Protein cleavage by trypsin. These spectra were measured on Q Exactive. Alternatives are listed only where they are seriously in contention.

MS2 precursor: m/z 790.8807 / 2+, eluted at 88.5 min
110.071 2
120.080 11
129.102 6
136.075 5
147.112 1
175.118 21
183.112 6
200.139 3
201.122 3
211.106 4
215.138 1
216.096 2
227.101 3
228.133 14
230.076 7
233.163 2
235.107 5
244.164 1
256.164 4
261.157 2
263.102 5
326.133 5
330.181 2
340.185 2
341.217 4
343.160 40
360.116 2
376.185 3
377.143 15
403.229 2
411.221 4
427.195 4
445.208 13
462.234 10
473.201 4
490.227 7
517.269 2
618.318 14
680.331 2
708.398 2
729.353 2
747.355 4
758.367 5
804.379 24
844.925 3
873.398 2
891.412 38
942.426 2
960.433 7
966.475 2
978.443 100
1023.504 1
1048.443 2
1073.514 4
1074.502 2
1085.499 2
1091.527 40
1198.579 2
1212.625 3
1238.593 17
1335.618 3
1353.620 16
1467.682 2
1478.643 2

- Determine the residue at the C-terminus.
  R (arginine).

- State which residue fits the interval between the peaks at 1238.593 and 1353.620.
  They sit 115.027 apart, and that matches aspartate (D) (residue mass 115.027).

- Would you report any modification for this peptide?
  No, none.

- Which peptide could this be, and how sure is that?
  LNDFLSSGETNLDR (0.99)

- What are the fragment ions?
  120.080 = imm(F); 175.118 = y_1; 183.112 = int(LS-H2O); 200.139 = a_2; 201.122 = int(LS); 211.106 = b_2-NH3; 216.096 = int(TN); 228.133 = b_2; 230.076 = int(ND); 233.163 = int(FL-CO); 235.107 = int(DF-CO); 261.157 = int(FL); 263.102 = int(DF); 326.133 = b_3-NH3; 343.160 = b_3; 376.185 = int(DFL); 377.143 = int(NDF); 403.229 = y_3; 462.234 = a_4; 473.201 = b_4-NH3; 490.227 = b_4; 517.269 = y_4; 618.318 = y_5; 729.353 = y_6-H2O; 747.355 = y_6; 804.379 = y_7; 873.398 = y_8-H2O; 891.412 = y_8; 960.433 = y_9-H2O; 978.443 = y_9; 1073.514 = y_10-H2O; 1074.502 = y_10-NH3; 1091.527 = y_10; 1238.593 = y_11; 1335.618 = y_12-H2O; 1353.620 = y_12

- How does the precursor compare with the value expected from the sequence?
  The calculated m/z equals 790.8812; accordingly, the error equals -0.6 ppm.

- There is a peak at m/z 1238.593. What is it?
  Peak at m/z 1238.593, assigned y_11: the last 11 residues (FLSSGETNLDR), charge 1+.